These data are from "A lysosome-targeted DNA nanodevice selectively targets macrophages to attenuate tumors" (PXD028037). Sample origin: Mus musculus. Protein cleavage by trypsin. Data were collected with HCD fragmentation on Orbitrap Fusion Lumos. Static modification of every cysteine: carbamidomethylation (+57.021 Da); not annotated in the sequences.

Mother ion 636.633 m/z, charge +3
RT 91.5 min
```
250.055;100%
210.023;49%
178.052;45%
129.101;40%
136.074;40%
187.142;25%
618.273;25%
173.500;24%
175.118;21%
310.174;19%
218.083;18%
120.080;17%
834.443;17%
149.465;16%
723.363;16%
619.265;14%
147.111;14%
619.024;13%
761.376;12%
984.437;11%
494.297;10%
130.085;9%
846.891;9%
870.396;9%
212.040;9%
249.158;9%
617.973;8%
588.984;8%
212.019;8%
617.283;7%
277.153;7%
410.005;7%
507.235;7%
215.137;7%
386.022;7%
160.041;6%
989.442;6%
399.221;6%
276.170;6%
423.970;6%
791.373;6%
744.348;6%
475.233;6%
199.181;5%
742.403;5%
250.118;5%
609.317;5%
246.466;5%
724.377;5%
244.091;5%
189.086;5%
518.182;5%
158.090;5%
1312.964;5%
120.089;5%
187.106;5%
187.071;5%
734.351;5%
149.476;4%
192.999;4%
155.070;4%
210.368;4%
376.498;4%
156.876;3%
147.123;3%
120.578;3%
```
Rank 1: FKLEENYNM(+15.99)NDALYK
Confidence: confident
PTMs: oxidation on M9; Formula: C85H126N20O28S; Calculated monoisotopic mass: 1906.8771 Da; Cleavages seen: 9 of 14
Peak labels: imm F 120.080; y1-H2O+ 129.101; y1-NH3+ 130.085; imm Y 136.074; y1+ 147.111; b2+ 276.170; y2+ 310.174; y4+ 494.297; y5+ 609.317; y6+ 723.363; b6-NH3+ 744.348; b6+ 761.376; y7+ 870.396; y8+ 984.437